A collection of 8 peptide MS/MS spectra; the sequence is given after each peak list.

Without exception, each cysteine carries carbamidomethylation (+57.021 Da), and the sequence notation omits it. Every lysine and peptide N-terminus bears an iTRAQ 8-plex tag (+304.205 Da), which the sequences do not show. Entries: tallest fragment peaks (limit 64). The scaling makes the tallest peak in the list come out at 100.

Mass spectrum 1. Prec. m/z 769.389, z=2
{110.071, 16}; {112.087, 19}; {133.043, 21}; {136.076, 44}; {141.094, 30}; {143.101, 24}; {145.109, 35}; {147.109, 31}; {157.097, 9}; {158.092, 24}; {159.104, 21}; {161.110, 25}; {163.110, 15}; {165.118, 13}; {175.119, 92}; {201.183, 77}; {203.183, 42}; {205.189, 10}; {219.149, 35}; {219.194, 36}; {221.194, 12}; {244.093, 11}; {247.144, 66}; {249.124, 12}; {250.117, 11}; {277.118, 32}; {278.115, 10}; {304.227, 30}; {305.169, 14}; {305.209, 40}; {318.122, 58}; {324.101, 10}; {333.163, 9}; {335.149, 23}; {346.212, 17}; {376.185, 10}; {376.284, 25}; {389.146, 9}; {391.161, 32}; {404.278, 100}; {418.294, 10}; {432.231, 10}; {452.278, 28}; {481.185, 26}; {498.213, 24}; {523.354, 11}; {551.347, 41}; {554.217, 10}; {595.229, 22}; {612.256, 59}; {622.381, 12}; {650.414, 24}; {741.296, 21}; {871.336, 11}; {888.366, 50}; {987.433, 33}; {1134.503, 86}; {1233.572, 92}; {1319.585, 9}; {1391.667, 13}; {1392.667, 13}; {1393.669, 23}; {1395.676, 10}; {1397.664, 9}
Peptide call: VFVFENYCR, probability 99%
Calculated monoisotopic mass: 1536.7702 Da
Peak annotations: 112.087 -> imm R-NH3; 133.043 -> imm C(cam); 136.076 -> imm Y; 158.092 -> y1-NH3; 175.119 -> y1; 219.149 -> int. FV-CO; 244.093 -> int. EN; 247.144 -> int. FV; 249.124 -> int. FE-CO; 250.117 -> int. NY-CO; 277.118 -> int. FE; 278.115 -> int. NY; 318.122 -> y2-NH3; 324.101 -> int. YC; 335.149 -> y2; 376.185 -> int. VFE; 376.284 -> a1; 391.161 -> int. FEN; 404.278 -> b1; 481.185 -> y3-NH3; 498.213 -> y3; 523.354 -> a2; 551.347 -> b2; 595.229 -> y4-NH3; 612.256 -> y4; 650.414 -> b3; 741.296 -> y5; 871.336 -> y6-NH3; 888.366 -> y6; 987.433 -> y7; 1134.503 -> y8

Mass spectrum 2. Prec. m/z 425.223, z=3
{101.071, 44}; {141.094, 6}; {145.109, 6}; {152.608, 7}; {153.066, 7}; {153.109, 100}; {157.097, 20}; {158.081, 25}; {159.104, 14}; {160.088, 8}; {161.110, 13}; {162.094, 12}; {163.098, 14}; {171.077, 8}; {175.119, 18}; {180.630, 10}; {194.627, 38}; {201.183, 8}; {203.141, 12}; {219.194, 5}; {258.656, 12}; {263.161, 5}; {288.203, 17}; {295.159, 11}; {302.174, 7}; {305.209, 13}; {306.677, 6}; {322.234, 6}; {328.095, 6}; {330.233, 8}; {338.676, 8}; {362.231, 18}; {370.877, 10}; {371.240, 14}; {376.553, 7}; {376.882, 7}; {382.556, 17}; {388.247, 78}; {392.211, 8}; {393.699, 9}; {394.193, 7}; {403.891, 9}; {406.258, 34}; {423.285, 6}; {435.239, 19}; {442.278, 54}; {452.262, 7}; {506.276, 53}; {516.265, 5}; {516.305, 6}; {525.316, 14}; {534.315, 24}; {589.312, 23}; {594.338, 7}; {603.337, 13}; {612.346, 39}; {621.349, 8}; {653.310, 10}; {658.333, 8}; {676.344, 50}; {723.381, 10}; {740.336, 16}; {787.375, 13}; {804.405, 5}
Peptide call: TQSM[+15.9949]AM[+15.9949]LR, probability 99%
Calculated monoisotopic mass: 1272.6473 Da
Peak annotations: 101.071 -> imm Q; 175.119 -> y1; 288.203 -> y2; 371.240 -> y3-CH4SO; 403.891 -> prec-CH4SO+++; 406.258 -> b1; 435.239 -> y3; 442.278 -> y4-CH4SO; 506.276 -> y4; 516.305 -> b2-H2O; 534.315 -> b2; 589.312 -> y5-CH4SO; 603.337 -> b3-H2O; 621.349 -> b3; 653.310 -> y5; 676.344 -> y6-CH4SO; 740.336 -> y6; 804.405 -> y7-CH4SO

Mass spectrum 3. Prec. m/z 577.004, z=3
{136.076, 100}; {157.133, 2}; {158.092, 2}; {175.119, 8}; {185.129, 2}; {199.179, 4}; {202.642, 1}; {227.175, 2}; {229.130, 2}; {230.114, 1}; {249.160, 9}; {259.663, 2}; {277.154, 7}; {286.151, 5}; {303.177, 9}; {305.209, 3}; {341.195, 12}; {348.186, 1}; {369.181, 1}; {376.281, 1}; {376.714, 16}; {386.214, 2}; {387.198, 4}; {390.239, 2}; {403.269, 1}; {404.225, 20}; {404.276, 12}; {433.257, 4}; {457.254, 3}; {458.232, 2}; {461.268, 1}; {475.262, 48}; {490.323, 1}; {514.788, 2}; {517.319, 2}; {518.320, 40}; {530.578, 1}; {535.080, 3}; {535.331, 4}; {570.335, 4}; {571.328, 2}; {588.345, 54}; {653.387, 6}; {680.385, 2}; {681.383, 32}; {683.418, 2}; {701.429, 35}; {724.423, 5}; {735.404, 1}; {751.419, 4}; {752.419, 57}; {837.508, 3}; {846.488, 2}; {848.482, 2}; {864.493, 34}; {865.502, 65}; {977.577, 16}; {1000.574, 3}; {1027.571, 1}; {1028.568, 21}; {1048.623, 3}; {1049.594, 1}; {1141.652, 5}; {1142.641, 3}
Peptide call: VNYALYLLATGAR, probability 99%
Calculated monoisotopic mass: 1727.9877 Da
Peak annotations: 136.076 -> imm Y; 157.133 -> int. AL-CO; 158.092 -> y1-NH3; 175.119 -> y1; 185.129 -> int. AL; 199.179 -> int. LL-CO; 227.175 -> int. LL; 229.130 -> y2-NH3; 230.114 -> int. ATG; 249.160 -> int. LY-CO; 277.154 -> int. LY; 286.151 -> y3-NH3; 303.177 -> y3; 376.281 -> a1; 386.214 -> y4-H2O; 387.198 -> y4-NH3; 390.239 -> int. LYL; 404.225 -> y4; 404.276 -> b1; 457.254 -> y5-H2O; 458.232 -> y5-NH3; 475.262 -> y5; 490.323 -> a2; 518.320 -> b2; 570.335 -> y6-H2O; 571.328 -> prec-NH3+++; 588.345 -> y6; 653.387 -> a3; 681.383 -> b3; 683.418 -> y7-H2O; 701.429 -> y7; 724.423 -> a4; 735.404 -> b4-NH3; 752.419 -> b4; 837.508 -> a5; 846.488 -> y8-H2O; 848.482 -> b5-NH3; 864.493 -> y8; 865.502 -> b5; 977.577 -> y9; 1000.574 -> a6; 1028.568 -> b6; 1048.623 -> y10; 1141.652 -> b7

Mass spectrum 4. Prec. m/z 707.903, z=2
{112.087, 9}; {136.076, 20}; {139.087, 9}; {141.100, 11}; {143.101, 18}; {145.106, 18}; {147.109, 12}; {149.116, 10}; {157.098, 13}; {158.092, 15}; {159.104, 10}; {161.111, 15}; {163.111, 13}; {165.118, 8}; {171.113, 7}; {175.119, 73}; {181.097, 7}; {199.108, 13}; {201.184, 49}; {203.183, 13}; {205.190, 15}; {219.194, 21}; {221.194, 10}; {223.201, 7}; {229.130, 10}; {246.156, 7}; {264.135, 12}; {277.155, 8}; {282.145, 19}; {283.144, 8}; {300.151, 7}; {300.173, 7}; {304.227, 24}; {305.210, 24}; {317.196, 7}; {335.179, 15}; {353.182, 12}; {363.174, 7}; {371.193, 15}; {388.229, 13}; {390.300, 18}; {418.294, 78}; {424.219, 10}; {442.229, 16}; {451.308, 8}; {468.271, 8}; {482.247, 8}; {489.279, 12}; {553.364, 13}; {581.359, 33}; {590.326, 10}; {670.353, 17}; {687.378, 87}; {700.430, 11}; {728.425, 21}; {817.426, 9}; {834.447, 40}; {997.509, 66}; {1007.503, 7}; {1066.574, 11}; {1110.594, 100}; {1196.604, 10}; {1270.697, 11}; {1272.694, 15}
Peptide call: LYFPTTAAAR, probability 99%
Calculated monoisotopic mass: 1413.7923 Da
Peak annotations: 112.087 -> imm R-NH3; 136.076 -> imm Y; 158.092 -> y1-NH3; 171.113 -> int. PT-CO; 175.119 -> y1; 181.097 -> int. PT-H2O; 199.108 -> int. PT; 229.130 -> y2-NH3; 246.156 -> y2; 305.210 -> tag ion; 317.196 -> y3; 371.193 -> int. PTTA; 388.229 -> y4; 390.300 -> a1; 418.294 -> b1; 442.229 -> int. PTTAA; 489.279 -> y5; 553.364 -> a2; 581.359 -> b2; 590.326 -> y6; 670.353 -> y7-NH3; 687.378 -> y7; 700.430 -> a3; 728.425 -> b3; 817.426 -> y8-NH3; 834.447 -> y8; 997.509 -> y9

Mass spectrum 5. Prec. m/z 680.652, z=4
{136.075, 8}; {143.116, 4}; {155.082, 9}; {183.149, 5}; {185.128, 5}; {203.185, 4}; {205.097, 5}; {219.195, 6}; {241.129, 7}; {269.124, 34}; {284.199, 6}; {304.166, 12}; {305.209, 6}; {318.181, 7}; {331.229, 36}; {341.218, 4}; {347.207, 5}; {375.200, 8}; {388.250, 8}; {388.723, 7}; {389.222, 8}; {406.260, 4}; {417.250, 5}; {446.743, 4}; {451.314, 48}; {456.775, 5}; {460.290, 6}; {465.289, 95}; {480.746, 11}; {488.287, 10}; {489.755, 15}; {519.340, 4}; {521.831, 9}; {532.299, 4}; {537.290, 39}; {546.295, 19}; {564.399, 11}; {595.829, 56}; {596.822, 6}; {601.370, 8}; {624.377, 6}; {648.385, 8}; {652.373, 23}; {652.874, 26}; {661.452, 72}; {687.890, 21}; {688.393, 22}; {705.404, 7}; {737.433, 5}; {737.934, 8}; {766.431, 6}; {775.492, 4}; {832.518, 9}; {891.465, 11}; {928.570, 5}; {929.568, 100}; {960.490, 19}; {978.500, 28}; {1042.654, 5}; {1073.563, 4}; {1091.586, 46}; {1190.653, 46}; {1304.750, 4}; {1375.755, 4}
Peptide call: TLEGADSLVIAVGFIPGNPLK, probability 99%
Calculated monoisotopic mass: 2718.5781 Da
Peak annotations: 155.082 -> int. PG; 185.128 -> int. IA; 205.097 -> int. GF; 269.124 -> int. PGN; 304.166 -> int. VGF; 305.209 -> tag ion; 318.181 -> int. GFI; 331.229 -> y3++; 341.218 -> int. IAVG; 375.200 -> int. AVGF; 388.250 -> y4++; 406.260 -> b1; 417.250 -> int. VGFI; 451.314 -> y1; 456.775 -> y6-NH3++; 465.289 -> y6++; 519.340 -> b2; 521.831 -> y7++; 564.399 -> y2; 648.385 -> b3; 661.452 -> y3; 705.404 -> b4; 775.492 -> y4; 832.518 -> y5; 891.465 -> b6; 929.568 -> y6; 960.490 -> b7-H2O; 978.500 -> b7; 1042.654 -> y7; 1073.563 -> b8-H2O; 1091.586 -> b8; 1190.653 -> b9

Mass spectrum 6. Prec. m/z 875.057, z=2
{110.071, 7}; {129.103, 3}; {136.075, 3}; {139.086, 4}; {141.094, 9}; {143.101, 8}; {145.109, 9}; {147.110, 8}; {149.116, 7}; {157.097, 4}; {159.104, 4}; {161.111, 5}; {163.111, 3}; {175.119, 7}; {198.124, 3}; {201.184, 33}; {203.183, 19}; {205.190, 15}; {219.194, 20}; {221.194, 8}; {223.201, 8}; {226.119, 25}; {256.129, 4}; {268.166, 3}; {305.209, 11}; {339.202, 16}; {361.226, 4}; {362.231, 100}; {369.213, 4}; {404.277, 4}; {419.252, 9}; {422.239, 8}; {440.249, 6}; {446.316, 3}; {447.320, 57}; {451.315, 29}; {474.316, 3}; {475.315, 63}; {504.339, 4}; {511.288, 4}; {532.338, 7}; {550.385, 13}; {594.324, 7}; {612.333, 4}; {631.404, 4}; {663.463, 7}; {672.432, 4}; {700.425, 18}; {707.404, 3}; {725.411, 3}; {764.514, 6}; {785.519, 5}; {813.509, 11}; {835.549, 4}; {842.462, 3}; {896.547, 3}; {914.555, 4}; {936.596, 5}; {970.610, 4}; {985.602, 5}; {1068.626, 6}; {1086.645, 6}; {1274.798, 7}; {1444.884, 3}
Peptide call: GLPQLTATLVK, probability 99%
Calculated monoisotopic mass: 1748.1021 Da
Peak annotations: 198.124 -> int. PQ-CO; 226.119 -> int. PQ; 305.209 -> tag ion; 339.202 -> int. LPQ; 362.231 -> b1; 440.249 -> int. PQLT; 447.320 -> a2; 451.315 -> y1; 475.315 -> b2; 511.288 -> int. PQLTA; 550.385 -> y2; 612.333 -> int. PQLTAT; 663.463 -> y3; 672.432 -> a4; 700.425 -> b4; 764.514 -> y4; 785.519 -> a5; 813.509 -> b5; 835.549 -> y5; 896.547 -> b6-H2O; 914.555 -> b6; 936.596 -> y6; 1068.626 -> b8-H2O; 1086.645 -> b8; 1274.798 -> y9

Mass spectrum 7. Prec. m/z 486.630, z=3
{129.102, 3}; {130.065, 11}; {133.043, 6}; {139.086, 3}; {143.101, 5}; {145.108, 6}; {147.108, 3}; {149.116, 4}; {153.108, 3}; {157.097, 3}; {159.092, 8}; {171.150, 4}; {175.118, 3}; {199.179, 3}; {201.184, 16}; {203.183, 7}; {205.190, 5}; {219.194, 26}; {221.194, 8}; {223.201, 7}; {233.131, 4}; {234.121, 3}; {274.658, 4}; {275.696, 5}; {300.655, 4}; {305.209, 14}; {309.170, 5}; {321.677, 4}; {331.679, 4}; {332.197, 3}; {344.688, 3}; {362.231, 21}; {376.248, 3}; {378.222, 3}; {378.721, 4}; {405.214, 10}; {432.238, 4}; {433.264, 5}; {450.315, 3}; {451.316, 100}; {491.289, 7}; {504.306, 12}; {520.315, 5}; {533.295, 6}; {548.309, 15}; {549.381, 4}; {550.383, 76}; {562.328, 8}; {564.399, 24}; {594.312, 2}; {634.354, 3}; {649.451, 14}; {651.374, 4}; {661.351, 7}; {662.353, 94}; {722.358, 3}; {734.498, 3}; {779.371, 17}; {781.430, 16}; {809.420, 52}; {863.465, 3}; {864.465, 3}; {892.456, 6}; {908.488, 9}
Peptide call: GWNFVVK, probability 99%
Calculated monoisotopic mass: 1456.8652 Da
Peak annotations: 159.092 -> imm W; 275.696 -> y2++; 305.209 -> tag ion; 362.231 -> b1; 451.316 -> y1; 520.315 -> a2; 548.309 -> b2; 550.383 -> y2; 634.354 -> a3; 649.451 -> y3; 662.353 -> b3; 781.430 -> a4; 809.420 -> b4; 908.488 -> b5

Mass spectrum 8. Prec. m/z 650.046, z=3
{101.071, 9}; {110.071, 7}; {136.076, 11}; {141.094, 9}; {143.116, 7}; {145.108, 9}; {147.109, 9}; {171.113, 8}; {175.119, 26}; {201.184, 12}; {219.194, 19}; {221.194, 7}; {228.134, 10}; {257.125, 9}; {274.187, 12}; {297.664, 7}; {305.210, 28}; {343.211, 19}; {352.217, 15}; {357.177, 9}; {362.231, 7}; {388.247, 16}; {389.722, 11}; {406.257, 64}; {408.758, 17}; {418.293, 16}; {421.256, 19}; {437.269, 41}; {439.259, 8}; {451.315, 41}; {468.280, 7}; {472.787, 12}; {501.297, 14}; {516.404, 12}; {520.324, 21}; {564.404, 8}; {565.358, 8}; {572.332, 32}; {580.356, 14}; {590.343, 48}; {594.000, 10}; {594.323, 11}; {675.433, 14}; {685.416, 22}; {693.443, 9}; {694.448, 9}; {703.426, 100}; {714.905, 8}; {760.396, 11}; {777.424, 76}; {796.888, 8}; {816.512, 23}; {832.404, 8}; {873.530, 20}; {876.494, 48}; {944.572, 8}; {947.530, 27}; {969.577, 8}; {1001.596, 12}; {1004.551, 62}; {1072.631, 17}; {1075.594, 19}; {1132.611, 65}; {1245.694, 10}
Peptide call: TPSLLGAGAVQEVFVR, probability 99%
Calculated monoisotopic mass: 1947.1096 Da
Peak annotations: 101.071 -> imm Q; 143.116 -> int. LG-CO; 171.113 -> int. LG; 175.119 -> y1; 228.134 -> int. VQ; 257.125 -> int. GAGA; 274.187 -> y2; 305.210 -> tag ion; 357.177 -> int. VQE; 406.257 -> b1; 421.256 -> y3; 468.280 -> int. PSLLG; 520.324 -> y4; 572.332 -> b3-H2O; 590.343 -> b3; 675.433 -> a4; 685.416 -> b4-H2O; 703.426 -> b4; 760.396 -> y6-NH3; 777.424 -> y6; 816.512 -> b5; 873.530 -> b6; 876.494 -> y7; 944.572 -> b7; 947.530 -> y8; 1001.596 -> b8; 1004.551 -> y9; 1072.631 -> b9; 1075.594 -> y10; 1132.611 -> y11; 1245.694 -> y12

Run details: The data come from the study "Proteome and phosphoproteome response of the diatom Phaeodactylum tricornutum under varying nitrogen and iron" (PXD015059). The sample under study is from Phaeodactylum tricornutum. The protease used was trypsin. The mass spectrometer used for acquisition was LTQ Orbitrap Velos.